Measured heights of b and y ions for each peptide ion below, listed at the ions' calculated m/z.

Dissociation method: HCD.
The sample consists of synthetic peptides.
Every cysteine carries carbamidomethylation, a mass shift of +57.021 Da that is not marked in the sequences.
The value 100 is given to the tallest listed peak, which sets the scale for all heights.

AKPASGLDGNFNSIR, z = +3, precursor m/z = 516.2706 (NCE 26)
175.1190 15 y1
200.1394 41 b2
245.1426 3 y4 2+
288.2030 10 y2
313.1870 3 b7 2+
318.6768 16 y5 2+
368.2292 3 b4
370.7005 5 b8 2+
375.2350 54 y3
375.6983 4 y6 2+
404.2090 3 y7 2+
455.2613 3 b5
456.2327 5 b10 2+
461.7225 3 y8 2+
489.2780 100 y4
512.2827 25 b6
518.2645 2 y9 2+
529.7669 5 b11 2+
590.2913 3 y11 2+
625.3668 19 b7
625.8098 2 y12 2+
636.3464 54 y5
674.3362 43 y13 2+
740.3937 15 b8
750.3893 21 y6
797.4152 13 b9
807.4108 21 y7
911.4581 31 b10
922.4377 22 y8
1058.5265 2 b11
1092.5432 2 y10
1179.5753 4 y11
1250.6124 2 y12

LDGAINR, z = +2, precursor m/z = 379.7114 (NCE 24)
175.1190 3 y1
229.1183 11 b2
286.1397 6 b3
289.1619 6 y2
357.1768 2 b4
402.2459 13 y3
473.2831 20 y4
530.3045 100 y5

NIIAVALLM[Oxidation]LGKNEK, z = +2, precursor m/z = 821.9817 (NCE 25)
147.1128 20 y1
228.1343 83 b2
276.1554 13 y2
341.2183 60 b3
390.1983 37 y3
412.2554 70 b4
511.3239 37 b5
518.2933 17 y4
575.3148 30 y5
582.3610 33 b6
616.3575 13 y11 2+
651.8762 27 y12 2+
688.3988 23 y6
695.4450 23 b7
708.4182 100 y13 2+
748.9289 10 b14 2+
764.9602 7 y14 2+
808.5291 23 b8
835.4342 40 y7
948.5182 40 y8
955.5645 17 b9
1061.6023 40 y9
1068.6486 17 b10
1125.6700 10 b11
1132.6394 73 y10
1231.7079 37 y11
1253.7650 7 b12
1302.7450 47 y12
1367.8079 3 b13
1415.8291 27 y13
1496.8505 17 b14

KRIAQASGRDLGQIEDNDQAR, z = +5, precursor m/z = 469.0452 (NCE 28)
175.1190 15 y1
245.1244 1 y4 2+
246.1561 27 y2
334.7137 2 b6 2+
361.8721 2 b10 3+
374.2146 29 y3
399.5668 3 b11 3+
418.5739 19 b12 3+
424.1807 1 y7 2+
461.2601 69 b13 3+
489.2416 20 y4
498.9548 4 b14 3+
541.9691 4 b15 3+
542.3045 6 b10 2+
580.3113 3 b16 3+
598.8466 5 b11 2+
603.2845 11 y5
627.3573 32 b12 2+
691.3866 100 b13 2+
718.3115 18 y6
747.9286 14 b14 2+
812.4737 3 b8
847.3541 3 y7
869.9634 2 b16 2+

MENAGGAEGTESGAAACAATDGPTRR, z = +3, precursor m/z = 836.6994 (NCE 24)
261.0904 24 b2
293.6746 17 y5 2+
375.1333 26 b3
446.1704 24 b4
503.1919 7 b5
552.7643 1 y10 2+
560.2133 3 b6
586.3420 13 y5
623.8015 2 y12 2+
631.2504 6 b7
687.8307 3 y14 2+
731.3468 7 y15 2+
760.2930 6 b8
795.8681 8 y16 2+
817.3145 1 b9
846.3919 8 y17 2+
874.9026 53 y18 2+
939.4240 43 y19 2+
974.9425 20 y20 2+
1003.4532 38 y21 2+
1031.9640 100 y22 2+
1067.4825 27 y23 2+
1124.5040 27 y24 2+
1189.0253 4 y25 2+